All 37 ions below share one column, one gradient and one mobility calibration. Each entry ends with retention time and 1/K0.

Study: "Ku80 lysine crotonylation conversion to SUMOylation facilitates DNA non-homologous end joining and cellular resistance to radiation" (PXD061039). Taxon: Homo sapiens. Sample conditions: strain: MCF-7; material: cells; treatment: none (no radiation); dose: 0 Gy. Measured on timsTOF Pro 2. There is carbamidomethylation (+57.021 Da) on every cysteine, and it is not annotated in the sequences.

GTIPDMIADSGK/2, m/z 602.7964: 32.3 min, 1/K0 0.941
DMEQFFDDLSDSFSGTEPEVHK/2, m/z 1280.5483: 80.0 min, 1/K0 1.343
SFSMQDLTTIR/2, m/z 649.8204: 50.6 min, 1/K0 0.936
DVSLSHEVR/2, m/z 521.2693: 8.7 min, 1/K0 0.886
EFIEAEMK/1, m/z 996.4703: 23.5 min, 1/K0 1.188
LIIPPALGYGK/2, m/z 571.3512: 50.6 min, 1/K0 0.917
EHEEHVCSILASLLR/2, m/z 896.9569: 55.7 min, 1/K0 1.136
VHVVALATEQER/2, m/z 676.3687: 13.6 min, 1/K0 0.981
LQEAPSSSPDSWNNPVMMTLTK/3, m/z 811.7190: 62.2 min, 1/K0 0.939
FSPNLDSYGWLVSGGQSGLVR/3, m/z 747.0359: 74.6 min, 1/K0 1.011
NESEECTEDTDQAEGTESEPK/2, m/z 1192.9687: 7.8 min, 1/K0 1.188
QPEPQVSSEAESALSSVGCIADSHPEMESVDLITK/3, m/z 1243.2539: 74.7 min, 1/K0 1.210
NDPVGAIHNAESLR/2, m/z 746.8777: 23.0 min, 1/K0 1.061
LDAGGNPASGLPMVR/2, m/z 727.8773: 38.1 min, 1/K0 0.978
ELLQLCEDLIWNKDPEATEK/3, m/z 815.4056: 64.3 min, 1/K0 0.966
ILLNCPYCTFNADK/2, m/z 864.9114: 44.0 min, 1/K0 1.094
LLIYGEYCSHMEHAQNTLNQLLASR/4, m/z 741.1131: 63.1 min, 1/K0 0.975
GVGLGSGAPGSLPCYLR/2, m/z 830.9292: 50.0 min, 1/K0 1.085
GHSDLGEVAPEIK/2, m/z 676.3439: 19.5 min, 1/K0 0.985
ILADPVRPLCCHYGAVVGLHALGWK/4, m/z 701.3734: 56.6 min, 1/K0 0.973
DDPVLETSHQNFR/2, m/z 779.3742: 20.1 min, 1/K0 1.053
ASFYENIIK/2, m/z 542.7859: 38.3 min, 1/K0 0.860
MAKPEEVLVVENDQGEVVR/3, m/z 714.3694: 36.2 min, 1/K0 0.905
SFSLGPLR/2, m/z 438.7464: 36.9 min, 1/K0 0.799
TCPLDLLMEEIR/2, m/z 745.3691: 80.3 min, 1/K0 1.032
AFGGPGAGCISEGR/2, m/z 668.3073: 16.7 min, 1/K0 0.955
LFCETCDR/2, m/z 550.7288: 10.1 min, 1/K0 0.874
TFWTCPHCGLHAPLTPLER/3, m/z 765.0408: 45.0 min, 1/K0 0.973
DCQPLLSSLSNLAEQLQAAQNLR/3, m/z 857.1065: 86.9 min, 1/K0 1.082
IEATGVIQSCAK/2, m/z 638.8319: 17.1 min, 1/K0 0.953
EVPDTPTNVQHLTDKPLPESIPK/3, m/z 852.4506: 39.0 min, 1/K0 1.046
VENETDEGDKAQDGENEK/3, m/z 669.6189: 3.6 min, 1/K0 0.811
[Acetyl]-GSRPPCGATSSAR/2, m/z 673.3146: 5.4 min, 1/K0 0.957
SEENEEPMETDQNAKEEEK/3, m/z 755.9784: 6.7 min, 1/K0 0.893
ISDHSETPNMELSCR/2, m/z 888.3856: 15.1 min, 1/K0 1.087
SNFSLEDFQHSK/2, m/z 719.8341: 26.6 min, 1/K0 1.020
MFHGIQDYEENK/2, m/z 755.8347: 19.0 min, 1/K0 1.012